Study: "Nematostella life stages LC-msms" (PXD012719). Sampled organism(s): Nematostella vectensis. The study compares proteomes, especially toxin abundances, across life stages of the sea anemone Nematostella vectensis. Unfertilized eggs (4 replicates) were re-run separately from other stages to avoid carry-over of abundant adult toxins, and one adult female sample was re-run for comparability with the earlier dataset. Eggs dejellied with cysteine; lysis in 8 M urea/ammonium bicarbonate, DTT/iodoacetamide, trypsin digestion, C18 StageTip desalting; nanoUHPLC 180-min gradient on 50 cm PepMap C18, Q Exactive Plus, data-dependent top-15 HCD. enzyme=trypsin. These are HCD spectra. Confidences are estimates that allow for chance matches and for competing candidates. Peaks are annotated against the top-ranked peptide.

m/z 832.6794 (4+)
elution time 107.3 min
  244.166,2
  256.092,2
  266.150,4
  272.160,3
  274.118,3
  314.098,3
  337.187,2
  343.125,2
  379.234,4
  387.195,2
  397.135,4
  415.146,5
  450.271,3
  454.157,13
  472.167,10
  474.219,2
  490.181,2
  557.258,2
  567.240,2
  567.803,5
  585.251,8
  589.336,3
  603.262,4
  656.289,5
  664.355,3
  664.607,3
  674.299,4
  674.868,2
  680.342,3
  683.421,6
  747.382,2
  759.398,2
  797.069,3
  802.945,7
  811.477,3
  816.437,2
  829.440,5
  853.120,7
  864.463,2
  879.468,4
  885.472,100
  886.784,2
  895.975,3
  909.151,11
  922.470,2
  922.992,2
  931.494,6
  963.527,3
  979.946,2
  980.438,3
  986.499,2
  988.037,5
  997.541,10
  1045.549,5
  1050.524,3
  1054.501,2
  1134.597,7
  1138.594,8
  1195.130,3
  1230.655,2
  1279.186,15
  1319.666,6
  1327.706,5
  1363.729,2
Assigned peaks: 683.42 y6 | 811.48 y7 +Q | 997.54 y9 +GE | 1134.60 y10 +H | 567.80 y10²⁺ | 674.87 y12²⁺ +TL | 802.95 y14²⁺ +KQ | 895.98 y16²⁺ +AD | 931.49 y17²⁺ +A | 988.04 y18²⁺ +L | 1045.55 y19²⁺ +D | 1138.59 y20²⁺ +W | 759.40 y20³⁺ | 1195.13 y21²⁺ +L | 1230.66 y22²⁺ +A | 1279.19 y23²⁺ +P | 853.12 y23³⁺ | 1327.71 y24²⁺ +P | 885.47 y24³⁺ | 909.15 y25³⁺ +A | 490.18 b5 | 603.26 b6 +L | 674.30 b7 +A | 922.99 y17-NH3²⁺ | 314.10 b3-H2O | 415.15 b4-H2O | 472.17 b5-H2O | 585.25 b6-H2O | 656.29 b7-H2O | 266.15 APP internal | 272.16 TGL internal | 337.19 APPA internal | 379.23 LAPP internal | 680.34 PPALWD internal
Potential peptides:
* ESDTGLAPPALWDLAADKQTLHGEQPLQVAR: 99%
Modified residues: none
Formula: C146H231N41O48
Theoretical neutral mass: 3326.6895 Da
Precursor mass error: -0.3 ppm
Source protein: 26S proteasome regulatory subunit 7 (NEMVEDRAFT_v1g189255, A7SFJ3)
Observed mass: 3326.688 Da